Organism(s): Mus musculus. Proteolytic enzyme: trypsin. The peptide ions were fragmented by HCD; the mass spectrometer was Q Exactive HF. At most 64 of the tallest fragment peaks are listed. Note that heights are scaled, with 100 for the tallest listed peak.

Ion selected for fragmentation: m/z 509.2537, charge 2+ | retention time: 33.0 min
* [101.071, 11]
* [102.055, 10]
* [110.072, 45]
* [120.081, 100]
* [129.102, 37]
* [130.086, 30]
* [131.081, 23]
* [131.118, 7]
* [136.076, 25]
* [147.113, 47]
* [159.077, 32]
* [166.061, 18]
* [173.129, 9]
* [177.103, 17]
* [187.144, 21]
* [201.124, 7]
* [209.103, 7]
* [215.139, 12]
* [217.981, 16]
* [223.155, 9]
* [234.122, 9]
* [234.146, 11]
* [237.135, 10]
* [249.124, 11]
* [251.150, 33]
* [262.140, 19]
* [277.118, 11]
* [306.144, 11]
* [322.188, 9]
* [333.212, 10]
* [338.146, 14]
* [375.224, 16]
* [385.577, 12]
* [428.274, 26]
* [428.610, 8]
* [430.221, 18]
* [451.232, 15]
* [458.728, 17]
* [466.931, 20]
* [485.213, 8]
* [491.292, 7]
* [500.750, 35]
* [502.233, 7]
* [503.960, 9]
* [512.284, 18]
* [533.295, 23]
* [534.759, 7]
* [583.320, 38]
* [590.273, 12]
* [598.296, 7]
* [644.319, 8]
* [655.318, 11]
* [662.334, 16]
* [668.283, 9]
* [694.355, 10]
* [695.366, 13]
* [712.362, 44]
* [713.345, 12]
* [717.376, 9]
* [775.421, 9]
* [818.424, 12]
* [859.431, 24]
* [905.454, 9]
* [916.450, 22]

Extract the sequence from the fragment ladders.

The precursor has m/z 509.2537 and charge 2+, which gives a neutral mass of 1016.493 Da.

The y ladder begins at 19.018 (water plus a proton) and is read from the C-terminus:
y1 147.113: +128.095 = K
y2 262.140: +115.027 = D
y3 375.224: +113.084 = L/I
y4 512.284: +137.060 = H
y5 583.320: +71.036 = A
y6 712.362: +129.042 = E
y7 859.431: +147.069 = F
y8 916.450: +57.019 = G
MH+ exceeds the last y ion by 101.05, corresponding to T

We read the b series from the N-terminus, starting from a proton (1.007):
b2 159.077: +158.070 = a gap consistent with A + S, or G + T
b3 306.144: +147.067 = F

Peptide matched to the spectrum: TGFEAHIDK, computed mass 1016.493 Da. Note that the steps do not separate L from I.

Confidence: 0.99
Matched peaks:
immonium E 102.055
immonium H 110.072
immonium F 120.081
y1-H2O 129.102
y1-NH3 130.086
a2 131.081
y1 147.113
b2 159.077
internal AH 209.103
internal HI-CO 223.155
internal FE-CO 249.124
internal HI 251.150
y2 262.140
internal FE 277.118
b3 306.144
internal AHI 322.188
internal EAH 338.146
y3 375.224
y7^2+ 430.221
internal EAHI 451.232
y8^2+ 458.728
internal FEAH 485.213
y4 512.284
y5 583.320
y6-H2O 694.355
y6 712.362
y7 859.431
y8 916.450